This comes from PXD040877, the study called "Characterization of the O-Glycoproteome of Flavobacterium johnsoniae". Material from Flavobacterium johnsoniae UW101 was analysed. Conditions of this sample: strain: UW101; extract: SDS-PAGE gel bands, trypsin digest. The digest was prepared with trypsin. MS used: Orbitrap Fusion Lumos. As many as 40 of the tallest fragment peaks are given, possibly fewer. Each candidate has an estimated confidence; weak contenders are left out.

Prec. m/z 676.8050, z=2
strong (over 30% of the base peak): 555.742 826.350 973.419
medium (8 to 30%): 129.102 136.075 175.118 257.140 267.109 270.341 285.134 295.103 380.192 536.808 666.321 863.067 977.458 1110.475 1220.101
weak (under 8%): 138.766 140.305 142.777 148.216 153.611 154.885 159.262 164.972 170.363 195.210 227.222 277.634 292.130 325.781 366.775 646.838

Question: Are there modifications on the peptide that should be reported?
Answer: Yes. Reportable: carbamidomethylation on C5.

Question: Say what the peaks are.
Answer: immonium Y (136.075); y1 (175.118); internal HF-CO (257.140); internal EH (267.109); internal HF (285.134); internal YQ (292.130); b3 (380.192); y8^2+ (555.742); y5 (666.321); y6 (826.350); y7 (973.419); y8 (1110.475)

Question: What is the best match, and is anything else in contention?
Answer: LEHFC(cam)AYQER (0.99)

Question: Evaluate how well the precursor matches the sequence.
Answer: Since the calculated m/z is 676.8062, the error works out to -1.8 ppm.

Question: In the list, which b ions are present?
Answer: b3.

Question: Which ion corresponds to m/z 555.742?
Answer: The signal at m/z 555.742 corresponds to y8^2+, namely the last 8 residues (HFCAYQER), charge 2+.

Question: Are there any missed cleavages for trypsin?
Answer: None were missed.